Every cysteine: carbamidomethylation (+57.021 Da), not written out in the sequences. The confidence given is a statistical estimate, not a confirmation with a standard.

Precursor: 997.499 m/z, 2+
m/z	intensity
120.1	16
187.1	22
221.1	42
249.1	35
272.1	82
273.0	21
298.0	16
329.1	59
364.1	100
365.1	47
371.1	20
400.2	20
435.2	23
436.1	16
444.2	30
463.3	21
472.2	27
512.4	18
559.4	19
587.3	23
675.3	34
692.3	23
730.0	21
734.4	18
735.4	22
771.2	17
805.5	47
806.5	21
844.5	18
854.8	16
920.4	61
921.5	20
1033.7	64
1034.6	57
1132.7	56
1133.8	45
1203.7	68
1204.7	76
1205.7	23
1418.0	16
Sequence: TFDVNDVAVLDAFDTVPR - 0.99
Modifications: none
Explained intensity: 65%
Backbone bonds with an ion: 15 of 17
Precursor neutral mass: 1992.983 Da
Fragment matches: 364.1 b3, 272.1 y2, 1203.7 y11, 1033.7 y9, 920.4 y8, 1132.7 y10, 805.5 y7, 1133.8 y10 isotope, 221.1 a2, 249.1 b2, 675.3 b6-NH3, 472.2 y4, 435.2 a4, 587.3 y5, 692.3 b6, 806.5 y7 isotope, 463.3 b4, 371.1 y3, 921.5 y8 isotope, 559.4 b5-H2O, 844.5 b8-H2O, 734.4 y6, 1418.0 y13, 120.1 Imm-F

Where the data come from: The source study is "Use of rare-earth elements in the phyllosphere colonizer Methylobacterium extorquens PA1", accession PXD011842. The sample comes from Methylorubrum extorquens PA1. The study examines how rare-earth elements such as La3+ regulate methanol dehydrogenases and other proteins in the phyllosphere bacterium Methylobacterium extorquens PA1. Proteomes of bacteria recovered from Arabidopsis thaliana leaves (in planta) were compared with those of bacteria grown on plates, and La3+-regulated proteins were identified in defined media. Recorded for this sample: strain: PA1; material: bacterial cells. Proteolytic enzyme: trypsin. Fragment spectra were generated by HCD and measured on Orbitrap Fusion. Fragment tolerance: 0.5 m/z.